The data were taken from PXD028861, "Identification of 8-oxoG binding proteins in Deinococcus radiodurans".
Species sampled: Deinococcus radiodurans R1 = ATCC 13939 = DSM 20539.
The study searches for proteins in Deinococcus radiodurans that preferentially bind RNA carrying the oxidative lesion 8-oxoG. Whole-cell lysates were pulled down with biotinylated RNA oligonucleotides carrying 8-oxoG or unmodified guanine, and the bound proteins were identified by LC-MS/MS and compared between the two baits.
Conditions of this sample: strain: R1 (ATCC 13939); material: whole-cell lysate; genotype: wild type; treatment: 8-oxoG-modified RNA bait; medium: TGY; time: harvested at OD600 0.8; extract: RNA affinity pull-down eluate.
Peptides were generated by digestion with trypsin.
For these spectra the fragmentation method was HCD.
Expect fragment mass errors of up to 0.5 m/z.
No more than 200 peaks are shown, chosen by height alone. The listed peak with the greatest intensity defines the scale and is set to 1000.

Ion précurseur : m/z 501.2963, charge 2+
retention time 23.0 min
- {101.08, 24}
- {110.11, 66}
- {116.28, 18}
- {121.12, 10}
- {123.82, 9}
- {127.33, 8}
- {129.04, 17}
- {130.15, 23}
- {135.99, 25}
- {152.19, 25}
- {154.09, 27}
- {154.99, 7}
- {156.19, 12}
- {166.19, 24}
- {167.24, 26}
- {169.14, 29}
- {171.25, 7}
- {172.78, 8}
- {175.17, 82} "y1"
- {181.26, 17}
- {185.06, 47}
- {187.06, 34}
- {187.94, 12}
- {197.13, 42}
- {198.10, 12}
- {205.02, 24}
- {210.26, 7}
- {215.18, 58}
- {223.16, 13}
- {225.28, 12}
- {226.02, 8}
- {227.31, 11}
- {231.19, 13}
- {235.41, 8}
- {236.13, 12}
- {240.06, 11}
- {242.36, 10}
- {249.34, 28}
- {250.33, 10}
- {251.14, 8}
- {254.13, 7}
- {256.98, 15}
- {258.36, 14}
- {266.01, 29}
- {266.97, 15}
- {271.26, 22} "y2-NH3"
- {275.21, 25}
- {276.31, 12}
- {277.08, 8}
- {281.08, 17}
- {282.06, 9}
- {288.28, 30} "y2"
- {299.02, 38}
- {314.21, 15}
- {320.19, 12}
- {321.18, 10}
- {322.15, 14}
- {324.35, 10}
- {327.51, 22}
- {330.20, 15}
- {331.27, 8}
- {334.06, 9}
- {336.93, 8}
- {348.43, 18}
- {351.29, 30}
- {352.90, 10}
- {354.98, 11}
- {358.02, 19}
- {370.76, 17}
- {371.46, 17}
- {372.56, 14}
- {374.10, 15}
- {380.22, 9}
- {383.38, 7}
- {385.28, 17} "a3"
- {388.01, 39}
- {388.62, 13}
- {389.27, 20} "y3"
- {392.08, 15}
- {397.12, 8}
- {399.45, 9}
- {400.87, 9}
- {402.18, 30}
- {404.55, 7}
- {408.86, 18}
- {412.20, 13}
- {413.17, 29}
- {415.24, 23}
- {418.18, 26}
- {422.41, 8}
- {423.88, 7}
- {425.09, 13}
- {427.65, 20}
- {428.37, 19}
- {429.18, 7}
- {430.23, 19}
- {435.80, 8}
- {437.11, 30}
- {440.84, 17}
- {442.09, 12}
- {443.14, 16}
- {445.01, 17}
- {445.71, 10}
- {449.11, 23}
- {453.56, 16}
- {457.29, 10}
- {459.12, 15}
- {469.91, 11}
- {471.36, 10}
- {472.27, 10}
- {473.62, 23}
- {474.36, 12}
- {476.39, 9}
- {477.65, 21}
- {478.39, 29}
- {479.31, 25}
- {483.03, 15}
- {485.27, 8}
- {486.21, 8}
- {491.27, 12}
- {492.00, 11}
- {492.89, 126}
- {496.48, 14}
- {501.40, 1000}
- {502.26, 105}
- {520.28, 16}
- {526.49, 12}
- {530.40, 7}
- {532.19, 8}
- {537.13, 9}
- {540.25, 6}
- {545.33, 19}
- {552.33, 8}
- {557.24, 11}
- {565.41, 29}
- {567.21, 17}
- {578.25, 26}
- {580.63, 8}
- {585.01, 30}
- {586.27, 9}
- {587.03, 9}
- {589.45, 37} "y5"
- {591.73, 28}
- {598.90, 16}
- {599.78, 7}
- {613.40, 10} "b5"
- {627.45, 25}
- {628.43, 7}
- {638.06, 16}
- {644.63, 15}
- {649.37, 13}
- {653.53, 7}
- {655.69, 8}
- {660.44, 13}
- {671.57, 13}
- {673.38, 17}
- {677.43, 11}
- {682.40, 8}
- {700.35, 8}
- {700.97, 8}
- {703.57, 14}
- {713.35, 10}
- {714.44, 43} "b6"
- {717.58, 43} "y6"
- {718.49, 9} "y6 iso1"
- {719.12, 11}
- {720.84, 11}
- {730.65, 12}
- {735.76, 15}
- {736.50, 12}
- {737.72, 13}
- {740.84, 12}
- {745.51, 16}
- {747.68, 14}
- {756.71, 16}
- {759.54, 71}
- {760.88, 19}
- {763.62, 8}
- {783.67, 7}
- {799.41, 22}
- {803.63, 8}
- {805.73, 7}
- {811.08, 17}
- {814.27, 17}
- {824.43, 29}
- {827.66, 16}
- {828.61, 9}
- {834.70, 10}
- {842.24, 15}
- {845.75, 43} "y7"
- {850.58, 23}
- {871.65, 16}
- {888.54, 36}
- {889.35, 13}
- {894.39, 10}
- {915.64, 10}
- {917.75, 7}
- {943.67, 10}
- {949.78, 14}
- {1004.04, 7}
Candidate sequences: {"RQQSLTLR": 0.95}
Calculated monoisotopic mass: 1000.5778 Da | Precursor mass error: +0.3 ppm | Matched intensity: 8% | Bonds covered: 6 of 7 | Protein: Small ribosomal subunit protein uS7 (rpsG, Q9RXK6) | Location: 95-102 | Species: Deinococcus radiodurans | Neutral mass: 1000.578 Da